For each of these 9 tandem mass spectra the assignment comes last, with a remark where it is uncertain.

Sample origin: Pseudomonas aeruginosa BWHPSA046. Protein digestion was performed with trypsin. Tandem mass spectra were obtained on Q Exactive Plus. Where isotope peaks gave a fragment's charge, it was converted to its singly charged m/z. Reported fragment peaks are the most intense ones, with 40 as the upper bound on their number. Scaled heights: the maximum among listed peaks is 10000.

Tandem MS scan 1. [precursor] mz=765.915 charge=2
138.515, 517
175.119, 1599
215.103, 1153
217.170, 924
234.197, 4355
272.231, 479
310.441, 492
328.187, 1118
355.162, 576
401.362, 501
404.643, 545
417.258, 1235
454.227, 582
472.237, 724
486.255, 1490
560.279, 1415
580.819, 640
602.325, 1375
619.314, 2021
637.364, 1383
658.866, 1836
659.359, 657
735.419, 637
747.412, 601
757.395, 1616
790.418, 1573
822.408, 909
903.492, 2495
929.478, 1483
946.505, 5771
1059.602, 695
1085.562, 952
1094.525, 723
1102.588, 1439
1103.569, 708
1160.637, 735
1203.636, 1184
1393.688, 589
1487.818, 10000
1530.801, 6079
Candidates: {"VDITGVGVK[+43.0058]SDNKR": 0.90}
Intensity explained: 41% | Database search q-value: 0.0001 | Neutral mass: 1529.815 Da
Ions assigned: y1 at 175.12 | b2 at 215.10 | b3 at 328.19 | y3 at 417.26 | b5 at 486.26 | y11²⁺ at 602.33 | y5 at 619.31 | y12²⁺ at 658.87 | precursor-NH3²⁺ at 757.40 | y6 at 790.42 | y8-NH3 at 929.48 | y8 at 946.51 | y10-NH3 at 1085.56 | y10 at 1102.59 | y11 at 1203.64

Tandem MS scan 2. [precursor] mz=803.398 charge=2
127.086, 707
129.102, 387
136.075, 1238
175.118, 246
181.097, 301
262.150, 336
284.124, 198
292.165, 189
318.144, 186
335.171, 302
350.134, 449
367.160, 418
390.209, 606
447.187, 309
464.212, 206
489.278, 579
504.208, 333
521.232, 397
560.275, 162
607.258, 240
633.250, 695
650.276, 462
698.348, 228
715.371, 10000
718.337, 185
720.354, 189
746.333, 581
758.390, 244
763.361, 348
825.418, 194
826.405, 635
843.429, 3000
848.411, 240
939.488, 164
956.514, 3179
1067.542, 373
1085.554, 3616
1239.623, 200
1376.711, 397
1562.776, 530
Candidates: {"ADYK[+43.0058]ELQPEVQSR": 0.90}
Intensity explained: 85% | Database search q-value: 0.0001 | Neutral mass: 1604.781 Da
Ions assigned: immonium Y at 136.08 | y1 at 175.12 | y2 at 262.15 | int(YK[+43.0058]) at 335.17 | b3 at 350.13 | y3 at 390.21 | int(YK[+43.0058]E) at 464.21 | y4 at 489.28 | b4-NH3 at 504.21 | b4 at 521.23 | b5-NH3 at 633.25 | b5 at 650.28 | y6-NH3 at 698.35 | y6 at 715.37 | b6-NH3 at 746.33 | b6 at 763.36 | y7-H2O at 825.42 | y7-NH3 at 826.41 | y7 at 843.43 | y8-NH3 at 939.49 | y8 at 956.51 | y9-H2O at 1067.54 | y9 at 1085.55 | y10-NH3 at 1239.62

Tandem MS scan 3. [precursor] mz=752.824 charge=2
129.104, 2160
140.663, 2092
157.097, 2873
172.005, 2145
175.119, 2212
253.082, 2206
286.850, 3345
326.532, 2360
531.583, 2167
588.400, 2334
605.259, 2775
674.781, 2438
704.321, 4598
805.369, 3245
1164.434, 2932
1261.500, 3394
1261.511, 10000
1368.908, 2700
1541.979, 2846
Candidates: {"GVSPDDETVEDE[+57.0215]R": 0.25, "GVSPDDETVED[+57.0215]ER": 0.25, "GVSPDDETVE[+57.0215]DER": 0.25, "other": 0.25}
Positional isomers that this scan does not fully resolve.
Neutral mass: 1503.633 Da
Ions assigned (best match): a2 at 129.10 | b2 at 157.10 | y1 at 175.12 | y4 at 605.26 | y11²⁺ at 674.78 | y5 at 704.32 | y6 at 805.37 | y10 at 1261.51

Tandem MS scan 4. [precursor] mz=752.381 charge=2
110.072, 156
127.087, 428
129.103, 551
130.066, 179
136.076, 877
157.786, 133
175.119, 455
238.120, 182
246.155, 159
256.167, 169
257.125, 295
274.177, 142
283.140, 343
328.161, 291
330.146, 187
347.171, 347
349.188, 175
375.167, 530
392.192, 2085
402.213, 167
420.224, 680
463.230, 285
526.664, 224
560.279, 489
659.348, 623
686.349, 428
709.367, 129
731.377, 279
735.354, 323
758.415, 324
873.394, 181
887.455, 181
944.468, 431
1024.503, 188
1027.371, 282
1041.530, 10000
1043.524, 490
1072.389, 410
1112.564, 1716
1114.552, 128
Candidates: {"YGK[+43.0058]APGEVNEQLR": 0.75, "[+43.0058]-YGKAPGEVNEQLR": 0.10}
Positional isomers that this scan does not fully resolve.
Neutral mass: 1502.747 Da
Ions assigned (best match): immonium Y at 136.08 | y1 at 175.12 | b3-NH3 at 375.17 | b3 at 392.19 | b4 at 463.23 | b5 at 560.28 | y5 at 659.35 | y6 at 758.42 | y7 at 887.46 | y8 at 944.47 | y9-NH3 at 1024.50 | y9 at 1041.53 | y10 at 1112.56

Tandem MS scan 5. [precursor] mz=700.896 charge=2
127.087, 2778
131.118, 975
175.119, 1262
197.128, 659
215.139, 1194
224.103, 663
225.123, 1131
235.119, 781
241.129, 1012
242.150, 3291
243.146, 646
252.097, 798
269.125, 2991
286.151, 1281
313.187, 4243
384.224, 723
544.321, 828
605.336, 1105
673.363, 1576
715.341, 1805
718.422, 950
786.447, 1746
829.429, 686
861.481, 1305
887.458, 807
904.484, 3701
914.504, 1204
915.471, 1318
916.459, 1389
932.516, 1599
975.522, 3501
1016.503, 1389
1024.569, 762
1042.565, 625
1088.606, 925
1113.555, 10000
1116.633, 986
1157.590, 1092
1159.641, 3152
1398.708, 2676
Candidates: {"LQALAGELSAK[+43.0058]TR": 0.85, "other": 0.15}
Intensity explained: 36% | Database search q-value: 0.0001 | Neutral mass: 1399.777 Da
Ions assigned: y1 at 175.12 | b2-NH3 at 225.12 | b2 at 242.15 | b3 at 313.19 | int(QALA) at 384.22 | y5 at 605.34 | y6 at 718.42 | y8-NH3 at 887.46 | y8 at 904.48 | y9 at 975.52 | y10 at 1088.61 | y11 at 1159.64

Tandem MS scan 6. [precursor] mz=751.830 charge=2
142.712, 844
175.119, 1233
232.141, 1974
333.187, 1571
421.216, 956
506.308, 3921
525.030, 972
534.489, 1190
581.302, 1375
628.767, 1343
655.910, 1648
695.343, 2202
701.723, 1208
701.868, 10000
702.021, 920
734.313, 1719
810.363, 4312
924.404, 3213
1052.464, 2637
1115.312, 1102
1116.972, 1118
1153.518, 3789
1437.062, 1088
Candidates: {"TTM[+15.9949]TQNN[+0.9840]NFTTGR": 0.90}
Intensity explained: 44% | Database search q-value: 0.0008 | Neutral mass: 1501.645 Da
Ions assigned: y1 at 175.12 | y2 at 232.14 | y3 at 333.19 | y5 at 581.30 | y6 at 695.34 | y7 at 810.36 | y8 at 924.40 | y9 at 1052.46 | y10 at 1153.52

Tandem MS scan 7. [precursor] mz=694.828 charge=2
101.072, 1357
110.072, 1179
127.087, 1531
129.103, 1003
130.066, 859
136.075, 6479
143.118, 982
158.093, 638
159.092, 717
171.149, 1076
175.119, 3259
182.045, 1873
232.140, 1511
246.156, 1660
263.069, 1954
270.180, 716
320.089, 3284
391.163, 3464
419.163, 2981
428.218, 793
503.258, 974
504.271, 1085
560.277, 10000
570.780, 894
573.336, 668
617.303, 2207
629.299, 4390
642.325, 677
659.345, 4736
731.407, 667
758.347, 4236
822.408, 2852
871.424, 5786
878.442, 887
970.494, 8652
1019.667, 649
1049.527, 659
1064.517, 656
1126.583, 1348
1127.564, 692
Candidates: {"DM[+15.9949]GVVIEGPQN[+0.9840]GR": 0.95}
Intensity explained: 48% | Neutral mass: 1387.641 Da
Ions assigned: immonium Q at 101.07 | y1-NH3 at 158.09 | y1 at 175.12 | y2 at 232.14 | b2 at 263.07 | b3 at 320.09 | a4 at 391.16 | b4 at 419.16 | y6 at 629.30 | y7 at 758.35 | y8 at 871.42 | y9 at 970.49 | y11 at 1126.58

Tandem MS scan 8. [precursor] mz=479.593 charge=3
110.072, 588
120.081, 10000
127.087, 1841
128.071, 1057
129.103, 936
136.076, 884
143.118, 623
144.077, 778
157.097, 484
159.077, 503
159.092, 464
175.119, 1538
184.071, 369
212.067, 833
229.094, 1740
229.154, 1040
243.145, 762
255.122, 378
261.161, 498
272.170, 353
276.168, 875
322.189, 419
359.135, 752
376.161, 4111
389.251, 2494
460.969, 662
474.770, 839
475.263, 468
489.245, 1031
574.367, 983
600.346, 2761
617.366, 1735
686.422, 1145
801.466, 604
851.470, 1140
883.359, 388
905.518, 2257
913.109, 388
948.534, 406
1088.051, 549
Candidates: {"NNFLPSFGK[+43.0058]ITR": 0.90}
Intensity explained: 63% | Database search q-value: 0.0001 | Neutral mass: 1435.757 Da
Ions assigned: immonium F at 120.08 | y1 at 175.12 | b2-NH3 at 212.07 | b2 at 229.09 | int(FL) at 261.16 | y4-NH3²⁺ at 272.17 | y2 at 276.17 | b3-NH3 at 359.14 | b3 at 376.16 | y3 at 389.25 | y8²⁺ at 474.77 | b4 at 489.25 | y5-NH3 at 600.35 | y5 at 617.37 | y7 at 851.47 | y8 at 948.53

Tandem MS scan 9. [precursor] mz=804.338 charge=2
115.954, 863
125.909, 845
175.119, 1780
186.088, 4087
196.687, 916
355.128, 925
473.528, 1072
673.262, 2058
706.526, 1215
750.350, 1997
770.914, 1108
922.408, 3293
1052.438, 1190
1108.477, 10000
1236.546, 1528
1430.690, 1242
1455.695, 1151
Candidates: {"ANADQGEGDQNE[+57.0215]FR": 0.35, "other": 0.65}
Neutral mass: 1606.661 Da
Ions assigned: y1 at 175.12 | b2 at 186.09 | b4-NH3 at 355.13 | y5 at 750.35 | y7 at 922.41 | y9 at 1108.48 | y10 at 1236.55